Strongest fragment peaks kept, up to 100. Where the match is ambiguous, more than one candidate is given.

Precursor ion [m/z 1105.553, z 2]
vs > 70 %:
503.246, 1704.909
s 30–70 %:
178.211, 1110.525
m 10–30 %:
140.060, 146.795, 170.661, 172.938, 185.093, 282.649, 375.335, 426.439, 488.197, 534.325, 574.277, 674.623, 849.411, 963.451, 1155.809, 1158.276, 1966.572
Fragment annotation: 185.093 [internal PS] | 488.197 [b_5-H2O] | 503.246 [y_5] | 574.277 [y_6] | 849.411 [y_8] | 963.451 [y_9] | 1110.525 [y_10] | 1704.909 [y_16]
First choice: SSETTPLSALIFNFQAPSDGK
P(correct): 90%
Elemental formula: C98H152N24O34
Intensity explained: 55%
Bonds covered: 6 of 20
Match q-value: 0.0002
Organism: Trichoplusia ni
Neutral mass: 2209.091 Da
Order not shown by the fragments: S1-T5, P6-I11, F14-Q15, P17-K21

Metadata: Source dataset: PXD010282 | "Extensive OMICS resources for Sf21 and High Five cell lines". Species in the dataset: Spodoptera frugiperda and Trichoplusia ni. Sample conditions: strain: High Five; material: cells; extract: tryptic peptides, high pH reversed-phase prefractionated; method: MaxQuant Andromeda peak list, HCD FTMS. The proteins underwent trypsin digestion. Fragment peaks have been charge-reduced to 1+ wherever their charge could be determined.